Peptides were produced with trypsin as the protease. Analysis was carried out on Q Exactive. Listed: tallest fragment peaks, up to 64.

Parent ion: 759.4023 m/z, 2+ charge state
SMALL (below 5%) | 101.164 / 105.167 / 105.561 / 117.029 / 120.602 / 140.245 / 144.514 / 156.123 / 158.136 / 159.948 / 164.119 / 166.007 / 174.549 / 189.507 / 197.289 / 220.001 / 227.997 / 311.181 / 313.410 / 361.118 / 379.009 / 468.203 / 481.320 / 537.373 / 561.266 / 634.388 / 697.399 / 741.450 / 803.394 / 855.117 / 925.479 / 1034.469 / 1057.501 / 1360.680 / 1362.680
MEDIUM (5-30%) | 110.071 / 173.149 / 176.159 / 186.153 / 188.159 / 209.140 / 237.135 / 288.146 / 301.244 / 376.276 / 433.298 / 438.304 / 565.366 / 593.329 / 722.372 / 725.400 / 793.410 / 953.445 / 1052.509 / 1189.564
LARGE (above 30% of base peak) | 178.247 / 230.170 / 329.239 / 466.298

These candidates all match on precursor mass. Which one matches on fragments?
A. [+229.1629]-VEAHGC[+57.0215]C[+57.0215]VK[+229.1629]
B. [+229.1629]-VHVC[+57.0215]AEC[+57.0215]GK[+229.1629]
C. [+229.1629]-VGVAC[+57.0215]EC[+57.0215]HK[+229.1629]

Option B. Counting the matched b and y ions gives 3 for A, 13 for B and 3 for C.

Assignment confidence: 0.99
Matched peaks: 110.071 (H immonium), 209.140 (internal-HV-CO), 230.170 (tag ion), 237.135 (internal-HV), 301.244 (a1), 329.239 (b1), 361.118 (internal-C[+57.0215]AE), 376.276 (y1), 433.298 (y2), 438.304 (a2), 466.298 (b2), 468.203 (internal-HVC[+57.0215]A), 537.373 (a3), 565.366 (b3), 593.329 (y3), 697.399 (a4), 722.372 (y4), 725.400 (b4), 793.410 (y5), 925.479 (b6), 953.445 (y6), 1052.509 (y7), 1189.564 (y8)